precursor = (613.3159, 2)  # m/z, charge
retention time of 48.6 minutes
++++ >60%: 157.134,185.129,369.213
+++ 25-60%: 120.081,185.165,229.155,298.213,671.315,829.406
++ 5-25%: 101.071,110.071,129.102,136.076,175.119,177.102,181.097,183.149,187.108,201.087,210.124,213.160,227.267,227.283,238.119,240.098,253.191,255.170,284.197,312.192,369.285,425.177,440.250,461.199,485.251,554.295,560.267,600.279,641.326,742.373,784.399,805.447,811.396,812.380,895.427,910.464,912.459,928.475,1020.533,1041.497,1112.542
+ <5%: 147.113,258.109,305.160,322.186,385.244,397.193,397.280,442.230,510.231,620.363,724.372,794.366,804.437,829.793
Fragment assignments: 175.119 y1 +R, 322.186 y2 +F, 485.251 y3 +Y, 600.279 y4 +D, 671.315 y5 +A, 784.399 y6 +L, 912.459 y7 +Q, 1041.497 y8 +E, 1112.542 y9 +A, 185.129 b2 +IA, 442.230 b4 +EQ, 305.160 y2-NH3, 895.427 y7-NH3, 157.134 a2, 101.071 imm Q, 120.081 imm F, 136.076 imm Y
Top hit: IAEQLADYFR (0.99)
Elemental formula: C56H84N14O17
Cleavages seen: 9 of 9
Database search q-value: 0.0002
Measured neutral mass: 1224.617 Da
Peptide ends: one end was not made by the enzyme

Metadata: Digestion of the proteins employed trypsin. The fragmentation method was HCD.